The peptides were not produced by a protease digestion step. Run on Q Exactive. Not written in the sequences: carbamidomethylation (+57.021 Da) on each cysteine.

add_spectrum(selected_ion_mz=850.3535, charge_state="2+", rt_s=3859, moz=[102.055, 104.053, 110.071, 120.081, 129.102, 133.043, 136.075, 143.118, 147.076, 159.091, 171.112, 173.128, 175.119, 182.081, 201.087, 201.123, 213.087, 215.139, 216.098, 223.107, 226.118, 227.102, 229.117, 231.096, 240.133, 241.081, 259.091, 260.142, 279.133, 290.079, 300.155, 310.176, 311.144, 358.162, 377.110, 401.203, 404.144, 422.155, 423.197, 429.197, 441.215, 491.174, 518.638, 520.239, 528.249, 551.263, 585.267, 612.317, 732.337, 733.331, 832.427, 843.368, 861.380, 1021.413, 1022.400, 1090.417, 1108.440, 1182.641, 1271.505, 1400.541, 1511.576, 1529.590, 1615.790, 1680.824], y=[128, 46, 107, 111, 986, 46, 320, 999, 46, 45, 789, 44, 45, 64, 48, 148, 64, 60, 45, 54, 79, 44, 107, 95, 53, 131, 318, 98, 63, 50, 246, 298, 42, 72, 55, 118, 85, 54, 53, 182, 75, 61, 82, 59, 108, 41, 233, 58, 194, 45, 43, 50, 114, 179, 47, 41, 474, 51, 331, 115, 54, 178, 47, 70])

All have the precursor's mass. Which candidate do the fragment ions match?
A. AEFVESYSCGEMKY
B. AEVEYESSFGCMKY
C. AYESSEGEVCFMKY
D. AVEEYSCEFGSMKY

Answer: D, AVEEYSCEFGSMKY. How many b and y ions does each candidate match? 4 for A, 9 for B, 3 for C and 15 for D.

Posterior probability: 0.99
Peak identities:
- imm. E, 102.055
- imm. M, 104.053
- imm. F, 120.081
- imm. C(cam), 133.043
- imm. Y, 136.075
- a2, 143.118
- b2, 171.112
- y1, 182.081
- int. VE-CO, 201.123
- int. VE, 229.117
- int. EE-CO, 231.096
- int. EE-H2O, 241.081
- int. EE, 259.091
- int. MK, 260.142
- int. CE, 290.079
- b3, 300.155
- y2, 310.176
- int. VEE, 358.162
- int. SCE, 377.110
- a4, 401.203
- int. EEY-H2O, 404.144
- int. EEY, 422.155
- b4, 429.197
- y3, 441.215
- y4, 528.249
- y5, 585.267
- y6, 732.337
- y7-H2O, 843.368
- y7, 861.380
- y8, 1021.413
- y9, 1108.440
- y10, 1271.505
- y11, 1400.541
- y12-H2O, 1511.576
- y12, 1529.590